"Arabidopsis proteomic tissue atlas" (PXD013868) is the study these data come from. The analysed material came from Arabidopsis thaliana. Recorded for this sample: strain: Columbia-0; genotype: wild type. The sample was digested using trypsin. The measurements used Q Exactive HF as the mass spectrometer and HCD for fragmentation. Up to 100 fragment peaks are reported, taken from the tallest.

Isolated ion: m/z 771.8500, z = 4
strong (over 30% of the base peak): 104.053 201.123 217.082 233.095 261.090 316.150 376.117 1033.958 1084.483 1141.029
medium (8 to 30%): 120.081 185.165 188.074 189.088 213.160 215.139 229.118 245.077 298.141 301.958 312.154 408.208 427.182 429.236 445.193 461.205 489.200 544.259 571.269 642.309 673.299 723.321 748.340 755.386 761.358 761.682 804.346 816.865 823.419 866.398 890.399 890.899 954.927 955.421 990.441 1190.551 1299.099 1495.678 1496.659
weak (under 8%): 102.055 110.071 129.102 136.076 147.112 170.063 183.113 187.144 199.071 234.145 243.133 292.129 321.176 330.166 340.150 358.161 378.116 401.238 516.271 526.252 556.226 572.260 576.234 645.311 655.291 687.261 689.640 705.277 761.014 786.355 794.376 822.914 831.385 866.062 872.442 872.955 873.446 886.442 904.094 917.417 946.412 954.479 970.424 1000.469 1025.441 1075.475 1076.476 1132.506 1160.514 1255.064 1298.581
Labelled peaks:
* 147.112 = y1
* 234.145 = y2
* 321.176 = y3
* 408.208 = y4
* 571.269 = y5
* 642.309 = y6
* 755.386 = y7
* 886.442 = y8
* 1000.469 = y9
* 1160.514 = y10
* 1495.678 = y13
* 748.340 = y13²⁺
* 816.865 = y14²⁺
* 890.399 = y15²⁺
* 954.927 = y16²⁺
* 990.441 = y17²⁺
* 1033.958 = y18²⁺
* 689.640 = y18³⁺
* 1084.483 = y19²⁺
* 723.321 = y19³⁺
* 1141.029 = y20²⁺
* 761.014 = y20³⁺
* 1190.551 = y21²⁺
* 1255.064 = y22²⁺
* 1298.581 = y23²⁺
* 866.062 = y23³⁺
* 261.090 = b2
* 376.117 = b3
* 489.200 = b4
* 576.234 = b5
* 705.277 = b6
* 804.346 = b7
* 917.417 = b8
* 129.102 = y1-H2O
* 946.412 = y16-NH3²⁺
* 1025.441 = y18-NH3²⁺
* 1075.475 = y19-H2O²⁺
* 1132.506 = y20-NH3²⁺
* 687.261 = b6-H2O
* 786.355 = b14-H2O²⁺
* 233.095 = a2
* 461.205 = a4
* 183.113 = internal LS-H2O
* 185.165 = internal VI-CO
* 187.144 = internal IT-CO
* 189.088 = internal TS
* 199.071 = internal SE-H2O
* 201.123 = internal LS
* 213.160 = internal VI
* 215.139 = internal IT
* 217.082 = internal SE
* 229.118 = internal DL
* 245.077 = internal ED
* 298.141 = internal DLS-H2O
* 312.154 = internal LSE-H2O
* 316.150 = internal DLS
* 330.166 = internal LSE
* 340.150 = internal EDL-H2O
* 358.161 = internal EDL
* 401.238 = internal VITS
* 429.236 = internal LSEV
* 445.193 = internal EDLS
* 102.055 = immonium E
* 104.053 = immonium M
* 110.071 = immonium H
* 120.081 = immonium F
* 136.076 = immonium Y
* 866.398 = y23³⁺+i
* 890.899 = y15²⁺+i
* 955.421 = y16²⁺+i
Candidate: MEDLSEVITSAEFHPTHC[Carbamidomethyl]NMLAYSSSK
How sure: high
Other candidates: none close
Theoretical neutral mass: 3083.3675 Da
Cleavages seen: 23 of 26
Order not fixed by the main ion series: M1-E2, P15-H17